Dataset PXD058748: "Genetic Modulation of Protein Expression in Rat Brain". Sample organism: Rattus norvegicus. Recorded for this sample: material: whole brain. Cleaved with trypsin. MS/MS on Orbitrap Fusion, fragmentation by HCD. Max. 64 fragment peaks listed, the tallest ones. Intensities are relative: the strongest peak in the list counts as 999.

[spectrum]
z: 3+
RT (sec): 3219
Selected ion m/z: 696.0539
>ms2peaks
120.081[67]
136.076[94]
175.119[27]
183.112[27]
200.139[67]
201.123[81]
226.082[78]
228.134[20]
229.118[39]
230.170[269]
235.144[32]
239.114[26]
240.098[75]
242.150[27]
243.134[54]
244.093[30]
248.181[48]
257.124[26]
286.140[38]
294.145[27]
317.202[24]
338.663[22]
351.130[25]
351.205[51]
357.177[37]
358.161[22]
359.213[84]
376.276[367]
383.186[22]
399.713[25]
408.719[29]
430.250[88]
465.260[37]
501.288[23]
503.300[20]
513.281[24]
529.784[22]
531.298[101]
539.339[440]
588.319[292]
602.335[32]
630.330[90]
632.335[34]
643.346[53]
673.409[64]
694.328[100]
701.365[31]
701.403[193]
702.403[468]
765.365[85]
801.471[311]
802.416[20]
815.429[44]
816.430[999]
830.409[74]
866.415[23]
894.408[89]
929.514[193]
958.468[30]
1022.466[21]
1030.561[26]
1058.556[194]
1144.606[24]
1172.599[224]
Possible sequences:
1) (+229.16)-EATGIDLENIVYYK(+229.16) [99%]
Mods: a TMT 6/10/11-plex tag on the N-terminus and a TMT 6/10/11-plex tag on K14
Elemental formula: C90[13C]8H154N18[15N]2O29
Monoisotopic mass: 2085.1400 Da
Precursor error: -0.0 ppm
Matched intensity: 78%
Bonds covered: 13 of 13
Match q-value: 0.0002
Protein: F-actin monooxygenase (Mical3, A0A8I6A4K7)
Species: Rattus norvegicus
Fragment ions:
- 376.276: y1+
- 539.339: y2+
- 702.403: y3+
- 801.471: y4+
- 359.213: b1+
- 430.250: b2+
- 531.298: b3+
- 588.319: b4+
- 701.403: b5+
- 816.430: b6+
- 929.514: b7+
- 1058.556: b8+
- 1172.599: b9+
- 503.300: a3+
- 673.409: a5+
- 1030.561: a8+
- 1144.606: a9+
- 200.139: int NI-CO
- 201.123: int ID-CO
- 226.082: int EN-H2O
- 228.134: int NI
- 229.118: int ID
- 243.134: int LE
- 244.093: int EN
- 286.140: int GID
- 357.177: int LEN
- 358.161: int DLE
- 136.076: Y immonium
- 230.170: tag ion